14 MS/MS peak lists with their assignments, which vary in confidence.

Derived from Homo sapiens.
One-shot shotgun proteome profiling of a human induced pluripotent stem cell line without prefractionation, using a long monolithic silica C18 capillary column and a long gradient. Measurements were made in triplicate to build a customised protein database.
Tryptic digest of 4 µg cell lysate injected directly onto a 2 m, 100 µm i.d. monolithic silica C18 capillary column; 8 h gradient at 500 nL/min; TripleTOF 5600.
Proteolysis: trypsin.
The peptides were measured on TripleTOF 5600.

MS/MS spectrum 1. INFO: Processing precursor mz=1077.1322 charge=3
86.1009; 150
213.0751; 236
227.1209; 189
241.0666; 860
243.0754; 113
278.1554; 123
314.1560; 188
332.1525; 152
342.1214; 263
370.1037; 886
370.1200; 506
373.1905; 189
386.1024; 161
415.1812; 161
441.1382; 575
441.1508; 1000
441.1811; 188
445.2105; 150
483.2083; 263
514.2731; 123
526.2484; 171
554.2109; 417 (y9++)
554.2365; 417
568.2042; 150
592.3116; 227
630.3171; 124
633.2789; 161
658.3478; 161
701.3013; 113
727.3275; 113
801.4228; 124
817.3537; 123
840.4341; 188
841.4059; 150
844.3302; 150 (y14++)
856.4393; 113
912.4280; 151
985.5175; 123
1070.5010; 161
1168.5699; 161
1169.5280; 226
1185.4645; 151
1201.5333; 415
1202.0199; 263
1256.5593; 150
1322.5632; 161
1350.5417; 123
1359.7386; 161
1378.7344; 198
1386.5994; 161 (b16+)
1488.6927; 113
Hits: {"AGEAEPSGAARSASSGREEPQPEEGEEEEEK": "low, 55%"}
Precursor neutral mass: 3228.375 Da

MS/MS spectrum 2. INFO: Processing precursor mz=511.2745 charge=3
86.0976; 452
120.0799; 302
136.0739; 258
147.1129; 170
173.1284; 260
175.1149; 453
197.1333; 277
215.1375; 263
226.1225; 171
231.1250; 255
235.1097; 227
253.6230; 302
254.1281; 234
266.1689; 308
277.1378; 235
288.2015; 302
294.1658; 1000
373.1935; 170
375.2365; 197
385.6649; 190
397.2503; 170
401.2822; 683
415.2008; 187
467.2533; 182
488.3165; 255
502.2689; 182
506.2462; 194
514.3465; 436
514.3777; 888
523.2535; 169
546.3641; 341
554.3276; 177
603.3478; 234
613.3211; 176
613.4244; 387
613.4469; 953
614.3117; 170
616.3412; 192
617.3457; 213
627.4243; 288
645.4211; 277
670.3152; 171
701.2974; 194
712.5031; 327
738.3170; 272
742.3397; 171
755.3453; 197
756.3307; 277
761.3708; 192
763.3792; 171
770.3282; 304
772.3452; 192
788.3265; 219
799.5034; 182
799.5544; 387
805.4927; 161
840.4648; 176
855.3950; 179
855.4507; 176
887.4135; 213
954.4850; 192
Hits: no reliable match
Precursor neutral mass: 1530.802 Da

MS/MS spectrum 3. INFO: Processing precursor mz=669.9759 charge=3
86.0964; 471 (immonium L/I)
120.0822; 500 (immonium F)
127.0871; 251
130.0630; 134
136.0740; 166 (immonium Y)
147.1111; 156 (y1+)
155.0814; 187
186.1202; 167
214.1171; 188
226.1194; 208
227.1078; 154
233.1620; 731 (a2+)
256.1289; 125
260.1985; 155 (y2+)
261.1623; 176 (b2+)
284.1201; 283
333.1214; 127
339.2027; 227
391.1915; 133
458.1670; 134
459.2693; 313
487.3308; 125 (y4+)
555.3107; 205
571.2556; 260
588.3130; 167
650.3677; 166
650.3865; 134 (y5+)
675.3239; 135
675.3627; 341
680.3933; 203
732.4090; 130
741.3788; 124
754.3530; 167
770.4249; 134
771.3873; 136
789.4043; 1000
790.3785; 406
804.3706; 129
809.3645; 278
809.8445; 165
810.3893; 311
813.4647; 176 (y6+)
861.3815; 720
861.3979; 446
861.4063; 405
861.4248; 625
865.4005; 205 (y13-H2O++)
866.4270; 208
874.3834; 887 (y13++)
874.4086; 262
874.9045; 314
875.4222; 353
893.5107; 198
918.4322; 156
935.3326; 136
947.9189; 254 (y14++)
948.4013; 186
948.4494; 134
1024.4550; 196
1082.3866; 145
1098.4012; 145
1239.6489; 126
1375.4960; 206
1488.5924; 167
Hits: {"LFEC[+57.0215]DRDQMYYNLLK": "moderate, 75%"}
Precursor neutral mass: 2006.906 Da

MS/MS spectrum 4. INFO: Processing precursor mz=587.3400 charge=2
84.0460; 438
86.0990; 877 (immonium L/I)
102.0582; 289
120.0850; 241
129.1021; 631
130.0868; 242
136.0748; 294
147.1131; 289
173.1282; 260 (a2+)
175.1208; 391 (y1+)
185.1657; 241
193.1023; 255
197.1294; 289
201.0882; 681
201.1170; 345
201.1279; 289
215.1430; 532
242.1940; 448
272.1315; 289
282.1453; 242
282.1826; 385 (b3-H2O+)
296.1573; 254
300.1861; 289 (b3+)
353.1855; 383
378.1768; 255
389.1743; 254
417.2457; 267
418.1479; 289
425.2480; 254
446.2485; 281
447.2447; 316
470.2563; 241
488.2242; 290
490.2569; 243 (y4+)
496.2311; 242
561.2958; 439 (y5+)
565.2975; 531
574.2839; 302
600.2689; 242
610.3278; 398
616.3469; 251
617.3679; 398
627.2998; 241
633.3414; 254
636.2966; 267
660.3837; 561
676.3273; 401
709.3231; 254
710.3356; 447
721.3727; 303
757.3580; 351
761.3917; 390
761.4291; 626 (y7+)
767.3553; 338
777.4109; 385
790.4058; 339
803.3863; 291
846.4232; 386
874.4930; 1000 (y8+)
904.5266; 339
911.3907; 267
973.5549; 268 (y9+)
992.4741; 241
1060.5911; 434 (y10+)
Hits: {"ISVLTVADTVR": "high, 95%"}
Mods: none | Error: -9.4 ppm | Explained intensity: 23% | Protein match: VWFA and cache domain-containing protein 1 (CACHD1, Q5VU97) | Species: Homo sapiens | Precursor neutral mass: 1172.665 Da

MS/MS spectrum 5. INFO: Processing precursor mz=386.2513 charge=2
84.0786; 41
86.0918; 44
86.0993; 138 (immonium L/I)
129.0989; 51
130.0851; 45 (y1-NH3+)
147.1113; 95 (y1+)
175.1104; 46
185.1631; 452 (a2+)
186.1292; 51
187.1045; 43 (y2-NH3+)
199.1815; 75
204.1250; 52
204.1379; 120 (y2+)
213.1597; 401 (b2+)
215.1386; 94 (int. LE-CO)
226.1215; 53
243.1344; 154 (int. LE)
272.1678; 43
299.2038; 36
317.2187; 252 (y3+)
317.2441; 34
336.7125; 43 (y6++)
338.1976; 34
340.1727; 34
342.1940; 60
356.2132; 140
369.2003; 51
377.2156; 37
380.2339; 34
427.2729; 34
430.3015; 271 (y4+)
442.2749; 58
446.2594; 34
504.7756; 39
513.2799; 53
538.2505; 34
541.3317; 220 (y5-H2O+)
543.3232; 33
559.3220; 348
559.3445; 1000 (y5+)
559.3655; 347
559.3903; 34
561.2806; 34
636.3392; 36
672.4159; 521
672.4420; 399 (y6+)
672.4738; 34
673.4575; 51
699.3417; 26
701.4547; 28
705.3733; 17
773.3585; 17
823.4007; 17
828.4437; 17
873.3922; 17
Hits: {"VLEILGK": "high, 95%"}
Mods: none | Error: -2.8 ppm | Explained intensity: 58% | Protein match: Nicotinamide phosphoribosyltransferase (NAMPT, P43490) | Species: Homo sapiens | Precursor neutral mass: 770.488 Da

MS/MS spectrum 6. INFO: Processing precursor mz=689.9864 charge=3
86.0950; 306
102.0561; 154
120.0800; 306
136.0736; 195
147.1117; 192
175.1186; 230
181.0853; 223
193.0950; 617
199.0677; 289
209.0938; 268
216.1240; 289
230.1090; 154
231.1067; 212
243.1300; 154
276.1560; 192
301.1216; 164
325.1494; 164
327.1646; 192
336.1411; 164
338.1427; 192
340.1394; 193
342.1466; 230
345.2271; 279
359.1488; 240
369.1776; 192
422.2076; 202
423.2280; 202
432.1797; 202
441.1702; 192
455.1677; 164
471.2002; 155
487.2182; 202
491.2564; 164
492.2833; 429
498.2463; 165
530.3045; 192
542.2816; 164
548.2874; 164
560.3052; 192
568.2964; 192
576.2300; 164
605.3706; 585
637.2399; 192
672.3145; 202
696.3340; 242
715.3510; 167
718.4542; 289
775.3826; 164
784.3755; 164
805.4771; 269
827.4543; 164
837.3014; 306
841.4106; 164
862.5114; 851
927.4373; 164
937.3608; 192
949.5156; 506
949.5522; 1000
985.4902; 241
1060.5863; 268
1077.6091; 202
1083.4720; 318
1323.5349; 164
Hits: unidentified
Precursor neutral mass: 2066.937 Da

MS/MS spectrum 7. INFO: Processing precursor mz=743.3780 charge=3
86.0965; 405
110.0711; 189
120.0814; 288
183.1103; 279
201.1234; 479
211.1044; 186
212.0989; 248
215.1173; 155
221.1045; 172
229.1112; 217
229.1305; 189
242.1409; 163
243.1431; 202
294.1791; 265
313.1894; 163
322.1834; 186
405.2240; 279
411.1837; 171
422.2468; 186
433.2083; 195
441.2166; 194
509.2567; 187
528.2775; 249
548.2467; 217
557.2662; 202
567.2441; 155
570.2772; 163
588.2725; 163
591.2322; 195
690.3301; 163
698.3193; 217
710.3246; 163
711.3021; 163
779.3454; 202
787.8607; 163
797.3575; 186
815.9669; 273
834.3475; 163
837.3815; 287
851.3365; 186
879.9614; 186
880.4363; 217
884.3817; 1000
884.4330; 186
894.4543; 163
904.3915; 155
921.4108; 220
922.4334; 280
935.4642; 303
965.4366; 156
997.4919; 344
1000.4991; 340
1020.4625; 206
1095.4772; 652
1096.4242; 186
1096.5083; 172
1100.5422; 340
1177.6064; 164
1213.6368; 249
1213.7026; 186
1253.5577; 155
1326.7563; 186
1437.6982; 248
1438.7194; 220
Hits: unassigned
Precursor neutral mass: 2227.112 Da

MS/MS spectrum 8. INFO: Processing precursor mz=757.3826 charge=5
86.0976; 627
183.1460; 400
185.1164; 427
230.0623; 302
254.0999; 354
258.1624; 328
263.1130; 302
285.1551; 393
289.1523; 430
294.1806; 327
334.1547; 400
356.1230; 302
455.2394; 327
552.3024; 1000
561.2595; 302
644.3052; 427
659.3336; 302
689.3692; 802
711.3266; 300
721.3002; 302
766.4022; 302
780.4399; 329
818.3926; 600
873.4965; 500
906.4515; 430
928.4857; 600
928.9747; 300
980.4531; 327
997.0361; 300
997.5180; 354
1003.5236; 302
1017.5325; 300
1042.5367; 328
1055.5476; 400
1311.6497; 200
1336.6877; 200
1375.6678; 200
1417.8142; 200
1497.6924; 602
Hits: no reliable match
Precursor neutral mass: 3781.877 Da

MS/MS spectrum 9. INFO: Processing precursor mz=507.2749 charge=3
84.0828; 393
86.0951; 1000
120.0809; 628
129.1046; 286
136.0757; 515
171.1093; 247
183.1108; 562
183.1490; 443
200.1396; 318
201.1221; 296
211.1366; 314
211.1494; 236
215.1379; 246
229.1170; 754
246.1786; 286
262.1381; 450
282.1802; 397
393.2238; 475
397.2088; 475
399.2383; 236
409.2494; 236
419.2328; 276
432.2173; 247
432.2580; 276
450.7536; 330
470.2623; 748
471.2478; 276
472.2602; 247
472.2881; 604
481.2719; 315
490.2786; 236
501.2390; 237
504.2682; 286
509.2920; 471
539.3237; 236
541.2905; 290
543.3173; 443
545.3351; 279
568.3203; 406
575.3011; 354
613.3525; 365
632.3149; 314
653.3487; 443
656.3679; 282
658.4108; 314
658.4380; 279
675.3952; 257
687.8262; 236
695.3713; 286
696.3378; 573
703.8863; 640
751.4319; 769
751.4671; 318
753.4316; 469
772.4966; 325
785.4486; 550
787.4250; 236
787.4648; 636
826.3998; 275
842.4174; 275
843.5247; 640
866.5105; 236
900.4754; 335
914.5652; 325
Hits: none found
Precursor neutral mass: 1518.803 Da

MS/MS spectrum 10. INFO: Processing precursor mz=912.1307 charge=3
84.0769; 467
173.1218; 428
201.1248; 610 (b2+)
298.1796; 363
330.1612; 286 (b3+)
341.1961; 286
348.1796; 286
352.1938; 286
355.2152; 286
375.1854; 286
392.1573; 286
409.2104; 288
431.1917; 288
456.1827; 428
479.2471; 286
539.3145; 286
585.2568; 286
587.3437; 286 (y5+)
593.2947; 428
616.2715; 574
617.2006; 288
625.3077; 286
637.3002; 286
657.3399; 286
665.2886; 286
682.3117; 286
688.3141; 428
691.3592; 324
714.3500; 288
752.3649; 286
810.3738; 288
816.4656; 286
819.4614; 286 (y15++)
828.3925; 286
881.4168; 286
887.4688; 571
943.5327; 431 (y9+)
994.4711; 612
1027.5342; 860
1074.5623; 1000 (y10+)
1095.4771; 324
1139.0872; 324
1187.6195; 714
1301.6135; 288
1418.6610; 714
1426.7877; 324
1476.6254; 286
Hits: {"SLEEFNDVYLVTHLMGADLNNIVK": "high, 90%"}
Mods: none | Error: +0.7 ppm | Explained intensity: 16% | Protein match: Mitogen-activated protein kinase 14 (MAPK14, Q16539) | Species: Homo sapiens | Precursor neutral mass: 2733.370 Da

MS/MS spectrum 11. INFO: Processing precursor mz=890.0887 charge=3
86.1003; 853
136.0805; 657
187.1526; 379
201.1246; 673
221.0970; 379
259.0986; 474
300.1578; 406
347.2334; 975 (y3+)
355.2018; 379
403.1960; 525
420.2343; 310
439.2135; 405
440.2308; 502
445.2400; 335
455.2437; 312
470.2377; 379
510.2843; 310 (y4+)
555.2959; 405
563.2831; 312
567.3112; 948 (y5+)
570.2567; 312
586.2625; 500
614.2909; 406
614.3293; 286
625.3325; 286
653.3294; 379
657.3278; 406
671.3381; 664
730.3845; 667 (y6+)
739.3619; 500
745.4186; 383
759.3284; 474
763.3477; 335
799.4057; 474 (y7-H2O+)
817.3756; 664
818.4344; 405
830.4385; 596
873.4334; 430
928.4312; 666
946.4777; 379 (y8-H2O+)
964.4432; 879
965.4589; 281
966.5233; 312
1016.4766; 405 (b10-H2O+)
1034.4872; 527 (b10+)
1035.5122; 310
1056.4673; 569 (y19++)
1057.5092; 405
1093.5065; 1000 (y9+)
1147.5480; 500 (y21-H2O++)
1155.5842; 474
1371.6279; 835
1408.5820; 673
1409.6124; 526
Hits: {"IGWSLTTSGMLLGEEEFSYGYSLK": "high, 90%"}
Mods: none | Error: -12.6 ppm | Explained intensity: 25% | Protein match: Heterogeneous nuclear ribonucleoprotein U (HNRNPU, Q00839) | Species: Homo sapiens | Precursor neutral mass: 2667.244 Da

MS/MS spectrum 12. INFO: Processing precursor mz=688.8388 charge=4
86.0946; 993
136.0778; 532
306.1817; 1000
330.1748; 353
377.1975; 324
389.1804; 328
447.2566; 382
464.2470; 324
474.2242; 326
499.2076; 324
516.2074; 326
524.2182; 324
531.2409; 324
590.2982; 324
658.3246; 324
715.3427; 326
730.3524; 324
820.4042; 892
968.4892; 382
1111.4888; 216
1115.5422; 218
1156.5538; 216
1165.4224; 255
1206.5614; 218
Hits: unassigned
Precursor neutral mass: 2751.326 Da

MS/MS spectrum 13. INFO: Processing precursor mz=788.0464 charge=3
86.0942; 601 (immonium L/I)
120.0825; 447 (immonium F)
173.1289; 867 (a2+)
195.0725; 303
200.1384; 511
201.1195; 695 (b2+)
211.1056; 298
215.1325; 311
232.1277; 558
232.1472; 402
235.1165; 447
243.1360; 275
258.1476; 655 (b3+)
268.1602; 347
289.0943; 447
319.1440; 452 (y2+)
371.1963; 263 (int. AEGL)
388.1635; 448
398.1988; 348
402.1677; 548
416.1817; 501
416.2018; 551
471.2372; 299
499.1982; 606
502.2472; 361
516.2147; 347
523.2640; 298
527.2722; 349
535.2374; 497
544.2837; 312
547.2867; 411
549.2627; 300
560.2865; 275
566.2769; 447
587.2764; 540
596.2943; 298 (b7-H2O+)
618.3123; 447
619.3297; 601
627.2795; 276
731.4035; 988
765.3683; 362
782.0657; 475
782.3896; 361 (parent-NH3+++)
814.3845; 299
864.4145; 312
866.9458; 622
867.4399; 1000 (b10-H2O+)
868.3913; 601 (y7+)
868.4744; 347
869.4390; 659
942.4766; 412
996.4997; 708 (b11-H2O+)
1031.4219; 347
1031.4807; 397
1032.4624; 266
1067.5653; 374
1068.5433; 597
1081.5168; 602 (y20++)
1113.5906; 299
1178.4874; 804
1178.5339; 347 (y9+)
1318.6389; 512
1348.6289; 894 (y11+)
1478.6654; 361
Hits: {"TVGLGDAISAEGLFYSEVHPHY": "moderate, 65%"}
Precursor neutral mass: 2361.117 Da

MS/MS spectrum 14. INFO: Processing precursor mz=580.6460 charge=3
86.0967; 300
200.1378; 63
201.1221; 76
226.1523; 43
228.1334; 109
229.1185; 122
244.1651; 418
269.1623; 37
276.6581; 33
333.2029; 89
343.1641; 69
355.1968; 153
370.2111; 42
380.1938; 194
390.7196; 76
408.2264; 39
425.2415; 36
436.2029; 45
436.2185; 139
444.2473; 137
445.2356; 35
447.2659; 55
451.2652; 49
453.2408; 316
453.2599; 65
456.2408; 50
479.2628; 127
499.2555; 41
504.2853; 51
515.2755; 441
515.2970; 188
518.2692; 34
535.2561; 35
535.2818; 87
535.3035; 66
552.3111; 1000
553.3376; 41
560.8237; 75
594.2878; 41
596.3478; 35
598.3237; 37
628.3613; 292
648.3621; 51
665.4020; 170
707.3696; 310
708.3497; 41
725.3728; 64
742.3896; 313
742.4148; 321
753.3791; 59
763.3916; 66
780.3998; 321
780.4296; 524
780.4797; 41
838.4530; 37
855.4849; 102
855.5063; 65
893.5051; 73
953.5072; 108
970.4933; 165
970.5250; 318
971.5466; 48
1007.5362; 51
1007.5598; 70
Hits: unknown
Precursor neutral mass: 1738.916 Da